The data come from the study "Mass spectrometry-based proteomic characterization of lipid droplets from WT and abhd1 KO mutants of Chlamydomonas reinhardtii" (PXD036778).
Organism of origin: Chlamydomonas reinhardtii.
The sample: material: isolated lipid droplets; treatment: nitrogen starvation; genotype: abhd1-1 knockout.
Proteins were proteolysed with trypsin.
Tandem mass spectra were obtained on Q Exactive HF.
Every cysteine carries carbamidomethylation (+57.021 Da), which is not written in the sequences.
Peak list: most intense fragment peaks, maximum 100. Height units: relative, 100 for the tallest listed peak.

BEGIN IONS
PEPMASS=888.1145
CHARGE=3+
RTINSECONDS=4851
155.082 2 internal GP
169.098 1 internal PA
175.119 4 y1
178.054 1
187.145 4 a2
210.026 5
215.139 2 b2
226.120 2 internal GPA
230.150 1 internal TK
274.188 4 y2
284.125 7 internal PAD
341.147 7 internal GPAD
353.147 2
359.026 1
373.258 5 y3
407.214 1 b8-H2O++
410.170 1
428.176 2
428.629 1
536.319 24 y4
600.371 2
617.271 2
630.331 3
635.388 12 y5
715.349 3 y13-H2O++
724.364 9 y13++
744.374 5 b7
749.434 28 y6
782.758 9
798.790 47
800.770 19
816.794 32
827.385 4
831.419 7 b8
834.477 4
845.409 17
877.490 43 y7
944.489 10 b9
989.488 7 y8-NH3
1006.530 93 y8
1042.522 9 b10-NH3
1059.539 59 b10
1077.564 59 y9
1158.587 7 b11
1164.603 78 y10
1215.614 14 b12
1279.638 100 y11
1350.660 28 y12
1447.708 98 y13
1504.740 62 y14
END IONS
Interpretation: TLTKGENSIDVGPADSAEQNVYVVR
Conf.: high
Calculated mass: 2661.3246 Da | Error: -1.1 ppm | Intensity explained: 84% | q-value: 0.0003 | Source protein: Phosphoglycerate mutase-like protein (CHLRE_03g165900v5, A0A2K3DWR3) | Organism: Chlamydomonas reinhardtii | Stretches of unproven order: T1-L2, T3-N7